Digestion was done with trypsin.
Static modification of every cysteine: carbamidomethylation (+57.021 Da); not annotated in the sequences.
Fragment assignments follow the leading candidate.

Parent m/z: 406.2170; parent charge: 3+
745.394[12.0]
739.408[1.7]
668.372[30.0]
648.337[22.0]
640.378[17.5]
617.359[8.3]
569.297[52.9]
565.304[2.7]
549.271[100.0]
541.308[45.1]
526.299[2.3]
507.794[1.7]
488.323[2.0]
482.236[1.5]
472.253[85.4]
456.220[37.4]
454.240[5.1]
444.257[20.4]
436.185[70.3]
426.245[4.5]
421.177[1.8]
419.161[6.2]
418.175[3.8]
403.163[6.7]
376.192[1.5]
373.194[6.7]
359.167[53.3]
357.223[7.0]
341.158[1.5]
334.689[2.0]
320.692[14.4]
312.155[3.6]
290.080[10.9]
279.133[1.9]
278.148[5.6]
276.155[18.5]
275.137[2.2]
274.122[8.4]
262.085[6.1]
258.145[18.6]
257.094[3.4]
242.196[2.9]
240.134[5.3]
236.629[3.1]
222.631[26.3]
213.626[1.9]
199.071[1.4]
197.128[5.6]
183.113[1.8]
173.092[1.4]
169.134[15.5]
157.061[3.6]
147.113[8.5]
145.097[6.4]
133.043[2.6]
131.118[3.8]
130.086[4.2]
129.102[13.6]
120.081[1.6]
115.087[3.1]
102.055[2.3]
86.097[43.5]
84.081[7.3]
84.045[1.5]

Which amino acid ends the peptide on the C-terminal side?
It is lysine (K).

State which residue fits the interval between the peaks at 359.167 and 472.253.
A difference of 113.086 is observed; it matches leucine or isoleucine (L/I), residue mass 113.084.

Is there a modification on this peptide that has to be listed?
None.

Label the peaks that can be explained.
147.11 = y1 +K | 276.16 = y2 +E | 436.19 = y3 +C | 549.27 = y4 +I | 275.14 = y4 2+ | 648.34 = y5 +V | 745.39 = y6 +P | 373.19 = y6 2+ | 507.79 = y8 2+ +RI | 565.30 = y9 2+ +D | 359.17 = b3 +SDR | 472.25 = b4 +I | 236.63 = b4 2+ | 569.30 = b5 +P | 668.37 = b6 +V | 334.69 = b6 2+ | 129.10 = y1-H2O | 130.09 = y1-NH3 | 258.15 = y2-H2O | 418.18 = y3-H2O | 419.16 = y3-NH3 | 341.16 = b3-H2O | 454.24 = b4-H2O | 444.26 = a4 | 541.31 = a5 | 640.38 = a6 | 169.13 = PV-CO internal | 197.13 = PV internal | 262.09 = CE-CO internal | 274.12 = IC internal | 290.08 = CE internal | 403.16 = ICE internal | 84.05 = E-H2O immonium | 84.08 = K-NH3 immonium | 86.10 = L/I immonium | 102.06 = E immonium | 133.04 = C(cam) immonium

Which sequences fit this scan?
SDRIPVICEK
ID confidence: almost certain, 99%

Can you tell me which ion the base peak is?
The signal at m/z 549.271 is annotated y4: the last 4 residues (ICEK), charge 1+.

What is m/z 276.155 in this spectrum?
The ion observed at m/z 276.155 is y2. It represents the last 2 residues (EK), charge 1+.